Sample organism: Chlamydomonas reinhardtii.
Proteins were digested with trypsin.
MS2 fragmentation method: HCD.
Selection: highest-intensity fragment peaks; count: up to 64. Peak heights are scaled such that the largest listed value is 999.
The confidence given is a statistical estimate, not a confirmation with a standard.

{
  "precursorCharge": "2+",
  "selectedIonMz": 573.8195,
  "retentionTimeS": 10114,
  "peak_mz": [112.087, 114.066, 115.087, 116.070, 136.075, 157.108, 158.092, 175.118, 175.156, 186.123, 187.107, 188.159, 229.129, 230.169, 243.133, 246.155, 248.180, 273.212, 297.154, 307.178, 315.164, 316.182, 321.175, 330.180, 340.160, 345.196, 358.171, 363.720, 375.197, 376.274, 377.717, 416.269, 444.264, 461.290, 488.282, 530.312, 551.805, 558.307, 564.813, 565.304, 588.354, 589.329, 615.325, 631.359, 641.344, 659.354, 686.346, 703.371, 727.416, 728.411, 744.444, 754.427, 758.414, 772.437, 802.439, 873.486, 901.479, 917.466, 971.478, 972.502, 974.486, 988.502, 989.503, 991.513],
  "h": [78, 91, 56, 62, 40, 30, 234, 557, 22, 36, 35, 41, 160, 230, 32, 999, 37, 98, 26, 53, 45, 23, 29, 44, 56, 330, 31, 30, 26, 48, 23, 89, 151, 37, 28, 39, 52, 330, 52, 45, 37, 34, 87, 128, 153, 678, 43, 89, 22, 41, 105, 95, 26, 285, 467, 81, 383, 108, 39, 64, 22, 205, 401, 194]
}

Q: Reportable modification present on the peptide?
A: Yes, list a TMT 6/10/11-plex tag on the N-terminus.

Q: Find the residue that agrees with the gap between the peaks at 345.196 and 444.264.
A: Between the peaks lies a gap of 99.068, matching valine (V), for which the residue mass is 99.068.

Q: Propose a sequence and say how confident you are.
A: {"(+229.16)-DVNTLEAR": "very high, 99%"}

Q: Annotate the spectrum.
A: 112.087 is R-NH3 immonium, 157.108 is y1-H2O, 158.092 is y1-NH3, 175.118 is y1, 229.129 is y2-NH3, 230.169 is intact tag, 243.133 is int LE, 246.155 is y2, 297.154 is int VNT-H2O, 315.164 is int VNT, 345.196 is b1, 358.171 is y3-NH3, 375.197 is y3, 416.269 is a2, 444.264 is b2, 488.282 is y4, 530.312 is a3, 558.307 is b3, 564.813 is precursor-H2O++, 565.304 is precursor-NH3++, 589.329 is y5, 631.359 is a4, 641.344 is b4-H2O, 659.354 is b4, 686.346 is y6-NH3, 703.371 is y6, 744.444 is a5, 754.427 is b5-H2O, 772.437 is b5, 802.439 is y7, 873.486 is a6, 901.479 is b6

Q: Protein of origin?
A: Coiled-coil flagellar protein (MBO2, Q8S4W6), residues 361 to 368.